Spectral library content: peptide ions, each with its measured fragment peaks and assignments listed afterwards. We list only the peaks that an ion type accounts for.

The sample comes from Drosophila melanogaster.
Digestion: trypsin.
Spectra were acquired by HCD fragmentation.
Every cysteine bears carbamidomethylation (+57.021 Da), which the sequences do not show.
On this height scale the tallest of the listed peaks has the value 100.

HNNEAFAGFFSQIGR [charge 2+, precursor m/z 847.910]
101.0717	2	imm. Q
110.0721	100	imm. H
120.0814	7	imm. F
175.1195	8	y1
224.1148	5	a2
229.0940	5	int NN
232.1413	9	y2
234.0989	5	b2-18
235.0837	12	b2-17
252.1102	60	b2
345.2260	5	y3
348.1426	13	b3-18
349.1266	6	b3-17
358.1374	5	int NNE
366.1536	7	b3
429.1742	4	int NNEA
473.2851	3	y4
478.1706	5	b4-17
495.1970	14	b4
549.2070	5	b5-17
560.3177	7	y5
566.2335	13	b5
685.3065	4	a6
696.2762	5	b6-17
707.3882	12	y6
713.3026	11	b6
767.3113	3	b7-17
784.3413	7	b7
838.9045	3	prec-18^2
839.3972	11	prec-17^2
841.3658	3	b8
854.4555	6	y7
911.4780	32	y8
982.5144	40	y9
1129.5834	33	y10
1200.6239	26	y11
1311.6509	3	y12-18
1329.6630	19	y12
1426.6849	5	y13-17
1427.6763	5	y13-17+i
1443.7074	34	y13
1540.7150	5	y14-17
1557.7472	18	y14
ID confidence: 0.99